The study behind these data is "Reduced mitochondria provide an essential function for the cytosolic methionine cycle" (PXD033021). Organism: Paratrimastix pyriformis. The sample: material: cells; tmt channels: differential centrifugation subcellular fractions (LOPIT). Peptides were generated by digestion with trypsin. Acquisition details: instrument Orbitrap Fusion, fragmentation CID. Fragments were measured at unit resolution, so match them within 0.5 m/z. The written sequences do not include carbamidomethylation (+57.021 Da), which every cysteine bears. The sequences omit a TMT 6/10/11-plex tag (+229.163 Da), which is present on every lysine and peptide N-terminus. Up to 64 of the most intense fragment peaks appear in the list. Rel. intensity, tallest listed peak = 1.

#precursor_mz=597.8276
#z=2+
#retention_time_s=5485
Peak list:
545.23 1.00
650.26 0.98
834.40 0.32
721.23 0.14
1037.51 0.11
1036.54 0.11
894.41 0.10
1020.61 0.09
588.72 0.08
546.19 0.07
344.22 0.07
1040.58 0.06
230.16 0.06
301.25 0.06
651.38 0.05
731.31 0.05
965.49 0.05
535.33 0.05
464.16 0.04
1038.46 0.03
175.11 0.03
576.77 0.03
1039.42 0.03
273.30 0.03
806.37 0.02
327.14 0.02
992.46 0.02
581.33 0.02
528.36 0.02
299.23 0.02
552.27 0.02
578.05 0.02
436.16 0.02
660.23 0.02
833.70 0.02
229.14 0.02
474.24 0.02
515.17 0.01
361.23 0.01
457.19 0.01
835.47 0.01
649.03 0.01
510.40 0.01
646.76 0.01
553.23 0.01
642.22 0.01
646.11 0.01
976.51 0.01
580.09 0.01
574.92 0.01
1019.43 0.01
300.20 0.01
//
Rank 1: AYADALWR
Estimated confidence: firm
Modifications: only the fixed ones | Chemical formula: C53[13C]4H84N13[15N]O14 | Theoretical neutral mass: 1193.6396 Da | Precursor error: +0.9 ppm | Share of listed intensity explained: 79% | Backbone bonds with an ion: 7 of 7 | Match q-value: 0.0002 | Protein: Uncharacterized protein (PAPYR_8117, A0ABQ8UGT9) | Protein's organism: Paratrimastix pyriformis | Residues the ladder does not order: none
Fragment matches: 175.11 (y1); 301.25 (b1); 344.22 (y2-NH3); 464.16 (b2); 474.24 (y3); 535.33 (b3); 545.23 (y4); 546.19 (y4+i); 588.72 (parent-H2O²⁺); 650.26 (b4); 651.38 (b4+i); 721.23 (b5); 731.31 (y6); 806.37 (a6); 834.40 (b6); 835.47 (b6+i); 894.41 (y7); 992.46 (a7); 1020.61 (b7)